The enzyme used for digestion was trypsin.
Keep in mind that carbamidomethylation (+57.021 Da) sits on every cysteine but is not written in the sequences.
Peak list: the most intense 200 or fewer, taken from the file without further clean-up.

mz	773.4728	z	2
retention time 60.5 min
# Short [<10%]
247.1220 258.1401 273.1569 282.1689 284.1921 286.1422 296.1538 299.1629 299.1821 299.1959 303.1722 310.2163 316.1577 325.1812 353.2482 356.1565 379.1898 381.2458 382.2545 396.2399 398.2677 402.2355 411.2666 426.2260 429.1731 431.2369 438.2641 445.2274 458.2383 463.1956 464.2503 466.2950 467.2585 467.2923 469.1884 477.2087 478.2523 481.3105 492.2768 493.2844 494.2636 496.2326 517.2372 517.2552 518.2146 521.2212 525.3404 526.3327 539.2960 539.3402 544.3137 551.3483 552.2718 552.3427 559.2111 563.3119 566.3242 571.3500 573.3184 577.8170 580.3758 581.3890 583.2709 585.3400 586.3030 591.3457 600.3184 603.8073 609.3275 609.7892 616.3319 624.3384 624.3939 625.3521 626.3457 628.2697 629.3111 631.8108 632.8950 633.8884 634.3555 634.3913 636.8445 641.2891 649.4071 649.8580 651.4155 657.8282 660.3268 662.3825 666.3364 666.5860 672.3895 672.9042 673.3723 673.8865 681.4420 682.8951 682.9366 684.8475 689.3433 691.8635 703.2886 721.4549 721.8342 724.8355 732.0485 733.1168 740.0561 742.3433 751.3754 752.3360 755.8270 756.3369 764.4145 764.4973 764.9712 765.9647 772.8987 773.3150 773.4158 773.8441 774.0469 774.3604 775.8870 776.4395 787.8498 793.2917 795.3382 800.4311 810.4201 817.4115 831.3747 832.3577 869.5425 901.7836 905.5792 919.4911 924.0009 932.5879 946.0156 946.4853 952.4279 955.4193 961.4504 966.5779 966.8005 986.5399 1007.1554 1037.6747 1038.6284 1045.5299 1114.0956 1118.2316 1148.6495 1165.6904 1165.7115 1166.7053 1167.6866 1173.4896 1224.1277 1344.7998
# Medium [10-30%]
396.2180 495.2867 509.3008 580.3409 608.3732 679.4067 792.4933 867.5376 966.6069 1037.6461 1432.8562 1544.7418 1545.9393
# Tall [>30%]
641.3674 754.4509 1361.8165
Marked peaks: y2 303.1722, y3 431.2369, y4 544.3137, y5 641.3674, y6 754.4509, y7 867.5376, y8 966.6069, y9 1037.6461, y10 1165.7115, y11^2 632.8950, y12 1361.8165, y13 1432.8562, b4 381.2458, b5 509.3008, b6 580.3409, b7 679.4067, b8 792.4933, b9 905.5792, y5-NH3 624.3384, y10-NH3 1148.6495, y12-NH3 1344.7998, y12-NH3^2 672.9042, b5-NH3 492.2768, b6-NH3 563.3119, b7-NH3 662.3825, a5 481.3105, a6 552.3427, a7 651.4155, a8 764.4973, parent-NH3^2 764.9712, parent 1545.9393, int AVI 284.1921, int APVQ 396.2180, int PIQQ 467.2585, int PVQAV 495.2867, int PVQAVI 608.3732, y10+i 1166.7053
Hits:
- IAPVQAVIIPIQQR: 0.99
Chemical formula: C71H124N20O18 | Theoretical neutral mass: 1544.9402 Da | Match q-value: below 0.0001 | Stretches of unproven order: Q13-R14